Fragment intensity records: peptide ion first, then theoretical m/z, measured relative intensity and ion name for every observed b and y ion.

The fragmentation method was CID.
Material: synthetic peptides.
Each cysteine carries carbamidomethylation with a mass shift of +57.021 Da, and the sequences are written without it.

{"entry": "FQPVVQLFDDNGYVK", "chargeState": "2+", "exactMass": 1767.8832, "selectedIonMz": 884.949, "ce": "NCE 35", "peakList": [[1622.785, 3, "b(14)"], [1523.717, 2, "b(13)"], [1493.763, 33, "y(13)"], [1303.632, 2, "b(11)"], [1297.642, 11, "y(11)"], [1198.574, 15, "y(10)"], [1189.589, 3, "b(10)"], [1074.562, 5, "b(9)"], [1070.515, 9, "y(9)"], [959.535, 5, "b(8)"], [957.431, 15, "y(8)"], [812.466, 9, "b(7)"], [811.415, 3, "y(14)²⁺"], [810.363, 10, "y(7)"], [747.385, 100, "y(13)²⁺"], [699.382, 4, "b(6)"], [695.336, 8, "y(6)"], [649.325, 1, "y(11)²⁺"], [580.309, 5, "y(5)"], [571.324, 6, "b(5)"], [472.255, 2, "b(4)"], [466.266, 2, "y(4)"], [276.134, 5, "b(2)"]]}

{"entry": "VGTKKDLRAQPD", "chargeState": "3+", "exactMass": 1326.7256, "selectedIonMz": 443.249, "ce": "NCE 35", "peakList": [[699.378, 2, "y(6)"], [629.362, 3, "b(6)"], [614.836, 25, "y(11)²⁺"], [597.851, 3, "b(11)²⁺"], [586.294, 5, "y(5)"], [549.325, 100, "b(10)²⁺"], [535.801, 1, "y(9)²⁺"], [485.296, 3, "b(9)²⁺"], [471.754, 3, "y(8)²⁺"], [407.706, 1, "y(7)²⁺"], [371.727, 1, "b(7)²⁺"], [315.184, 4, "b(6)²⁺"], [231.098, 26, "y(2)"]]}

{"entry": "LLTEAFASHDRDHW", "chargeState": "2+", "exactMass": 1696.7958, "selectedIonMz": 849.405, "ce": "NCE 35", "peakList": [[1493.713, 2, "b(13)"], [1471.635, 4, "y(12)"], [1370.587, 4, "y(11)"], [1356.654, 45, "b(12)"], [1241.545, 24, "y(10)"], [1170.508, 32, "y(9)"], [1085.526, 37, "b(10)"], [1023.439, 39, "y(8)"], [970.499, 9, "b(9)"], [952.402, 52, "y(7)"], [865.370, 22, "y(6)"], [833.440, 6, "b(8)"], [792.863, 8, "y(13)²⁺"], [747.360, 100, "b(13)²⁺"], [746.408, 14, "b(7)"], [736.321, 30, "y(12)²⁺"], [728.311, 26, "y(5)"], [685.797, 8, "y(11)²⁺"], [678.831, 25, "b(12)²⁺"], [675.371, 7, "b(6)"], [621.276, 13, "y(10)²⁺"], [613.284, 36, "y(4)"], [585.757, 3, "y(9)²⁺"], [528.303, 5, "b(5)"], [512.223, 2, "y(8)²⁺"], [457.183, 4, "y(3)"], [342.156, 11, "y(2)"], [328.223, 2, "b(3)"]]}

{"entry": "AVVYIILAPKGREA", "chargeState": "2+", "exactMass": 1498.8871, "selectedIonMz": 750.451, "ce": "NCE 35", "peakList": [[1329.789, 1, "y(12)"], [1230.720, 7, "y(11)"], [1068.682, 6, "b(10)"], [1067.657, 15, "y(10)"], [954.573, 48, "y(9)"], [843.534, 13, "b(8)"], [841.489, 55, "y(8)"], [772.497, 10, "b(7)"], [728.405, 76, "y(7)"], [714.932, 10, "y(13)²⁺"], [705.927, 12, "b(13)²⁺"], [665.398, 23, "y(12)²⁺"], [659.413, 29, "b(6)"], [657.368, 100, "y(6)"], [641.406, 10, "b(12)²⁺"], [615.864, 23, "y(11)²⁺"], [560.315, 12, "y(5)"], [546.329, 24, "b(5)"], [534.844, 2, "b(10)²⁺"], [534.332, 6, "y(10)²⁺"], [477.790, 3, "y(9)²⁺"], [433.245, 12, "b(4)"], [432.220, 7, "y(4)"], [421.248, 1, "y(8)²⁺"], [270.181, 5, "b(3)"]]}

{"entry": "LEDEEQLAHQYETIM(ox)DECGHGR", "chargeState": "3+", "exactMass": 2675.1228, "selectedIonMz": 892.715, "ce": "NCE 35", "peakList": [[1699.781, 5, "b(14)"], [1611.653, 3, "y(13)"], [1586.697, 3, "b(13)"], [1485.649, 14, "b(12)"], [1483.594, 5, "y(12)"], [1356.607, 9, "b(11)"], [1320.531, 5, "y(11)"], [1282.027, 3, "y(21)²⁺"], [1251.513, 10, "b(21)²⁺"], [1223.002, 22, "b(20)²⁺"], [1217.505, 48, "y(20)²⁺"], [1193.543, 7, "b(10)"], [1191.488, 17, "y(10)"], [1159.992, 7, "y(19)²⁺"], [1154.473, 3, "b(19)²⁺"], [1095.471, 19, "y(18)²⁺"], [1090.440, 17, "y(9)"], [1065.485, 12, "b(9)"], [1045.947, 5, "b(17)²⁺"], [1030.949, 10, "y(17)²⁺"], [981.425, 12, "b(16)²⁺"], [977.356, 47, "y(8)"], [966.920, 31, "y(16)²⁺"], [928.426, 5, "b(8)"], [923.912, 5, "b(15)²⁺"], [910.378, 40, "y(15)²⁺"], [874.859, 100, "y(14)²⁺"], [857.389, 24, "b(7)"], [850.394, 12, "b(14)²⁺"], [830.321, 31, "y(7)"], [806.330, 21, "y(13)²⁺"], [793.852, 22, "b(13)²⁺"], [744.305, 10, "b(6)"], [743.328, 10, "b(12)²⁺"], [742.301, 10, "y(12)²⁺"], [715.294, 29, "y(6)"], [678.807, 7, "b(11)²⁺"], [660.769, 7, "y(11)²⁺"], [616.246, 7, "b(5)"], [597.275, 3, "b(10)²⁺"], [596.248, 14, "y(10)²⁺"], [586.251, 17, "y(5)"], [545.724, 3, "y(9)²⁺"], [533.246, 2, "b(9)²⁺"], [489.182, 7, "y(8)²⁺"], [487.203, 7, "b(4)"], [426.221, 9, "y(4)"], [415.664, 3, "y(7)²⁺"], [369.199, 7, "y(3)"], [358.161, 7, "b(3)"]]}

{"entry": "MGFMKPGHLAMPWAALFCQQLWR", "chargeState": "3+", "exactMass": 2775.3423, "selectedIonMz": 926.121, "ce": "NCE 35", "peakList": [[1739.858, 2, "b(16)"], [1626.774, 2, "b(15)"], [1575.789, 15, "y(12)"], [1555.737, 3, "b(14)"], [1478.736, 2, "y(11)"], [1323.158, 2, "y(22)²⁺"], [1301.623, 54, "b(22)²⁺"], [1294.647, 5, "y(21)²⁺"], [1292.657, 15, "y(10)"], [1221.620, 30, "y(9)"], [1221.113, 2, "y(20)²⁺"], [1208.583, 51, "b(21)²⁺"], [1201.568, 33, "b(11)"], [1155.593, 4, "y(19)²⁺"], [1152.041, 26, "b(20)²⁺"], [1150.583, 31, "y(8)"], [1091.546, 27, "y(18)²⁺"], [1088.012, 23, "b(19)²⁺"], [1070.527, 8, "b(10)"], [1043.019, 5, "y(17)²⁺"], [1037.499, 69, "y(7)"], [1023.982, 58, "b(18)²⁺"], [1014.508, 4, "y(16)²⁺"], [999.490, 5, "b(9)"], [945.979, 1, "y(15)²⁺"], [943.967, 42, "b(17)²⁺"], [890.430, 64, "y(6)"], [889.437, 6, "y(14)²⁺"], [886.406, 18, "b(8)"], [870.433, 100, "b(16)²⁺"], [853.918, 8, "y(13)²⁺"], [813.891, 59, "b(15)²⁺"], [788.398, 68, "y(12)²⁺"], [778.372, 41, "b(14)²⁺"], [749.347, 4, "b(7)"], [742.854, 11, "b(13)²⁺"], [739.872, 4, "y(11)²⁺"], [730.399, 38, "y(5)"], [692.326, 4, "b(6)"], [649.814, 5, "b(12)²⁺"], [611.313, 3, "y(9)²⁺"], [602.341, 16, "y(4)"], [601.288, 23, "b(11)²⁺"], [595.273, 5, "b(5)"], [575.795, 3, "y(8)²⁺"], [535.767, 15, "b(10)²⁺"], [519.253, 7, "y(7)²⁺"], [500.249, 2, "b(9)²⁺"], [474.282, 10, "y(3)"], [467.178, 3, "b(4)"], [445.719, 3, "y(6)²⁺"], [443.707, 2, "b(8)²⁺"], [361.198, 14, "y(2)"], [336.138, 5, "b(3)"]]}

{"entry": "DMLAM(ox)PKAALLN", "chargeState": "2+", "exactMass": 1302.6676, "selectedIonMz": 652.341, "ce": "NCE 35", "peakList": [[1171.621, 54, "b(11)"], [1058.537, 60, "b(10)"], [1057.607, 4, "y(10)"], [945.453, 22, "b(9)"], [944.523, 23, "y(9)"], [874.416, 16, "b(8)"], [873.486, 28, "y(8)"], [803.379, 3, "b(7)"], [726.451, 78, "y(7)"], [629.398, 6, "y(6)"], [594.828, 17, "y(11)²⁺"], [586.314, 100, "b(11)²⁺"], [578.231, 54, "b(5)"], [529.772, 35, "b(10)²⁺"], [529.307, 13, "y(10)²⁺"], [501.303, 1, "y(5)"], [473.230, 2, "b(9)²⁺"], [472.765, 3, "y(9)²⁺"], [437.247, 2, "y(8)²⁺"], [431.196, 14, "b(4)"], [430.266, 2, "y(4)"], [360.159, 14, "b(3)"], [359.229, 4, "y(3)"], [315.203, 1, "y(6)²⁺"], [247.075, 9, "b(2)"], [246.145, 14, "y(2)"]]}

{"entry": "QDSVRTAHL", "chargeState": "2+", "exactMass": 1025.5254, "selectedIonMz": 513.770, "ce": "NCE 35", "peakList": [[898.474, 3, "y(8)"], [895.438, 3, "b(8)"], [783.447, 19, "y(7)"], [758.379, 21, "b(7)"], [696.415, 4, "y(6)"], [687.342, 2, "b(6)"], [597.347, 10, "y(5)"], [586.294, 4, "b(5)"], [449.741, 7, "y(8)²⁺"], [448.223, 100, "b(8)²⁺"], [441.246, 8, "y(4)"], [430.193, 6, "b(4)"], [392.227, 36, "y(7)²⁺"], [379.693, 1, "b(7)²⁺"], [340.198, 3, "y(3)"], [331.125, 3, "b(3)"], [269.161, 19, "y(2)"], [244.093, 7, "b(2)"]]}

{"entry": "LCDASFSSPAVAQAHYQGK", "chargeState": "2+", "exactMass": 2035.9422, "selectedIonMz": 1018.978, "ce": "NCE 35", "peakList": [[1833.823, 3, "b(17)"], [1763.835, 2, "y(17)"], [1705.764, 6, "b(16)"], [1648.808, 2, "y(16)"], [1577.771, 9, "y(15)"], [1542.701, 12, "b(15)"], [1490.739, 14, "y(14)"], [1405.642, 4, "b(14)"], [1343.670, 42, "y(13)"], [1334.604, 3, "b(13)"], [1256.638, 37, "y(12)"], [1206.546, 3, "b(12)"], [1169.606, 100, "y(11)"], [1135.509, 7, "b(11)"], [1072.553, 6, "y(10)"], [1001.516, 37, "y(9)"], [965.403, 3, "b(9)"], [962.436, 6, "y(18)²⁺"], [945.926, 5, "b(18)²⁺"], [917.415, 2, "b(17)²⁺"], [902.448, 58, "y(8)"], [882.421, 14, "y(17)²⁺"], [868.351, 5, "b(8)"], [853.386, 1, "b(16)²⁺"], [831.411, 13, "y(7)"], [824.908, 21, "y(16)²⁺"], [789.389, 6, "y(15)²⁺"], [781.319, 3, "b(7)"], [771.854, 1, "b(15)²⁺"], [745.873, 2, "y(14)²⁺"], [703.352, 14, "y(6)"], [694.286, 4, "b(6)"], [672.339, 3, "y(13)²⁺"], [632.315, 15, "y(5)"], [628.823, 2, "y(12)²⁺"], [585.307, 3, "y(11)²⁺"], [547.218, 3, "b(5)"], [495.256, 10, "y(4)"], [460.186, 3, "b(4)"], [389.149, 3, "b(3)"], [332.193, 2, "y(3)"]]}